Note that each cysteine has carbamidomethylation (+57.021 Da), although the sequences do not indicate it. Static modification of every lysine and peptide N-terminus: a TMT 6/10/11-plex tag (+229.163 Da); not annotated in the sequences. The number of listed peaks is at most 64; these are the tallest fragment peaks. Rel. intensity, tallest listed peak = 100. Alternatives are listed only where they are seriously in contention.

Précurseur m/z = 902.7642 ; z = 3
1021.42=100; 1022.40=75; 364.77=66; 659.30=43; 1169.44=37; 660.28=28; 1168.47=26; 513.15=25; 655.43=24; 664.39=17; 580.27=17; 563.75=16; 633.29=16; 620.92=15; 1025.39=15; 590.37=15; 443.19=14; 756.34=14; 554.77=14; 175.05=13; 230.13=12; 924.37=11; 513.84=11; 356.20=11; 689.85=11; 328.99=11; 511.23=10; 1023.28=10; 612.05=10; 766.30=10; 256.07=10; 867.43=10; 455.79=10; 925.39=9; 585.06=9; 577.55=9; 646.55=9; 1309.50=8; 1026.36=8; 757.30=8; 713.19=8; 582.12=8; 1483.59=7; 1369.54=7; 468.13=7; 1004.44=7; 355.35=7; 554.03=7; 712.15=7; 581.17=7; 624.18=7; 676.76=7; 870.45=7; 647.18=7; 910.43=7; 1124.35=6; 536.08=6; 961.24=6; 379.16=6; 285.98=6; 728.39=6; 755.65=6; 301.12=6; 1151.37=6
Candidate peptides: {"VNFS(+79.97)PPGDTNSLFPGTWYLER": "99%"}
Formula: C119[13C]4H178N28[15N]O38P
Error: -0.8 ppm
Matched intensity: 51%
Backbone bonds with an ion: 11 of 20
Source protein: Hydroxymethylglutaryl-CoA synthase, mitochondrial (HMGCS2, P54868)
Organism: Homo sapiens
Precursor neutral mass: 2705.271 Da
Fragment assignments:
175.05,y1
580.27,y4
766.30,y5
867.43,y6
924.37,y7
1021.42,y8
511.23,y8(2+)
1168.47,y9
443.19,b2
590.37,b3
757.30,b4
713.19,b11(2+)
285.98,y2-H2O
1004.44,y8-NH3
659.30,b4-H3PO4
756.34,b5-H3PO4
910.43,b7-H3PO4
455.79,b7-H3PO4(2+)
1025.39,b8-H3PO4
563.75,b9-H3PO4(2+)
620.92,b10-H3PO4(2+)
664.39,b11-H3PO4(2+)
301.12,a1
581.17,y4+i
1022.40,y8+i
1026.36,b8-H3PO4+i

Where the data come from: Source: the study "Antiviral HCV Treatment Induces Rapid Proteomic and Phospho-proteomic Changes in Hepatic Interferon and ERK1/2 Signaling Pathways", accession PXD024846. This one is from Homo sapiens. Recorded for this sample: material: liver biopsy; clinical group: chronic hepatitis C virus infection; treatment: before and after direct-acting antiviral therapy mixed in TMT plex. Spectrometer: Orbitrap Fusion. Fragments were measured at unit resolution, so match them within 0.5 m/z.